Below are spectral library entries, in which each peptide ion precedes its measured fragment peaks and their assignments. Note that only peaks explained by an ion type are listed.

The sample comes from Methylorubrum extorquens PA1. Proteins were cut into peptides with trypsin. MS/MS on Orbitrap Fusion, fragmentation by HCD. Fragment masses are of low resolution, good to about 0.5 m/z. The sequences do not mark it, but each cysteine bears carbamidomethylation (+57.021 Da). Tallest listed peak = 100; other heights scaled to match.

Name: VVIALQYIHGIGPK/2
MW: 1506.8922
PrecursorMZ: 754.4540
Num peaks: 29
171.2 63 a2
199.1 96 b2
301.2 38 y3
312.1 54 b3
383.3 80 b4
397.2 24 y4-NH3
471.3 63 y5
472.2 8 y5 M+1
496.3 21 b5
563.5 42 y10^2+
599.0 35 y11^2+
608.5 62 y6
609.6 17 y6 M+1
655.6 80 y12^2+
721.5 43 y7
722.7 11 y7 M+1
787.4 13 b7
884.6 100 y8
885.7 11 y8 M+1
994.6 10 y9-H2O
1012.7 73 y9
1013.7 16 y9 M+1
1037.5 17 b9
1125.7 64 y10
1126.7 15 y10 M+1
1196.7 53 y11
1197.8 12 y11 M+1
1207.9 10 b11
1309.8 25 y12
Probability correct: 99%

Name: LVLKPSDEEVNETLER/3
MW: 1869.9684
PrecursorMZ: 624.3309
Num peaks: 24
175.1 29 y1
185.2 84 a2
213.1 60 b2
304.1 8 y2
417.2 17 y3
506.3 14 b9^2+
518.3 52 y4
519.4 8 y4 M+1
618.6 14 precursor-H2O^3+
647.4 45 y5
648.4 8 y5 M+1
677.6 9 b12^2+
709.4 34 y12^2+
725.5 15 a7
743.5 8 y6-H2O
744.5 17 y6-NH3
761.5 100 y6
762.5 30 y6 M+1
830.2 18 y14^2+
860.6 24 y7
882.5 12 b8
1011.6 55 b9
1012.6 13 b9 M+1
1233.6 9 y10
Probability correct: 99%